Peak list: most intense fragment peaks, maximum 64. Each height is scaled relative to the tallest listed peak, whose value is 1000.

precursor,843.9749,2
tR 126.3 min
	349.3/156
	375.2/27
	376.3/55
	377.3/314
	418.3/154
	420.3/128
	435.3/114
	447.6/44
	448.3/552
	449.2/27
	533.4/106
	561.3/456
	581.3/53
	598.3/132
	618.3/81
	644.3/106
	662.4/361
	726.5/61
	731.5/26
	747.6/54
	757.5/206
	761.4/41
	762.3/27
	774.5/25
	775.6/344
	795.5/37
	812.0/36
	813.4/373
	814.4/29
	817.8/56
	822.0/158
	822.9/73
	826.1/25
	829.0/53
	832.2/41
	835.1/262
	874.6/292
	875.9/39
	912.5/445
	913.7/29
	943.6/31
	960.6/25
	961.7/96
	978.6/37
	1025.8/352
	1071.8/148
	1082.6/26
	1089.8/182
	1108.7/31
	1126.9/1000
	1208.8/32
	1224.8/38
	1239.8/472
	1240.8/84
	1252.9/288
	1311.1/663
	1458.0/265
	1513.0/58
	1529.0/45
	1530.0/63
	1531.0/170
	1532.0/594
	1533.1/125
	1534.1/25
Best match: (+229.16)-FAITIVSQYPYR
Estimated confidence: 0.99
Could also be: none in contention
Formula: C78[13C]4H124N17[15N]O20
Monoisotopic mass: 1685.9344 Da
Precursor mass error: +0.5 ppm
Intensity explained: 79%
Protein match: Ankyrin repeat protein (PAPYR_10338, A0ABQ8U654)
Protein's organism: Paratrimastix pyriformis
Residues the ladder does not order: P10-Y11
Annotation: 1126.9 -> y9, 1311.1 -> y11, 448.3 -> b2, 1239.8 -> y10, 561.3 -> b3, 912.5 -> y7, 813.4 -> y6, 662.4 -> b4, 1025.8 -> y8, 775.6 -> b5, 377.3 -> b1, 874.6 -> b6, 1252.9 -> b9, 835.1 -> prec-H2O++, 757.5 -> b5-H2O, 1089.8 -> b8, 349.3 -> a1, 418.3 -> y3-NH3, 1071.8 -> b8-H2O, 598.3 -> y4, 420.3 -> a2, 435.3 -> y3, 644.3 -> b4-H2O, 533.4 -> a3, 961.7 -> b7, 1240.8 -> y10 M+1, 726.5 -> y5, 1513.0 -> b11, 747.6 -> a5, 581.3 -> y4-NH3, 1224.8 -> a9, 795.5 -> y6-H2O, 943.6 -> b7-H2O, 1108.7 -> y9-H2O, 814.4 -> y6 M+1, 913.7 -> y7 M+1, 449.2 -> b2 M+1

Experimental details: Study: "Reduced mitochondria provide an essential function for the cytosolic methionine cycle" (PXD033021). Derived from Paratrimastix pyriformis. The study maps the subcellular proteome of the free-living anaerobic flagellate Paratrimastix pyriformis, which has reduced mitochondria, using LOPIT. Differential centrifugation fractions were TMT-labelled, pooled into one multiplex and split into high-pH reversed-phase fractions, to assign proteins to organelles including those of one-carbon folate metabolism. Experimental condition: material: cells; tmt channels: differential centrifugation subcellular fractions (LOPIT). Cleavage enzyme: trypsin. The mass spectrometer used was Orbitrap Fusion, with CID as the fragmentation method. MS2 resolution: low (0.5 m/z tolerance).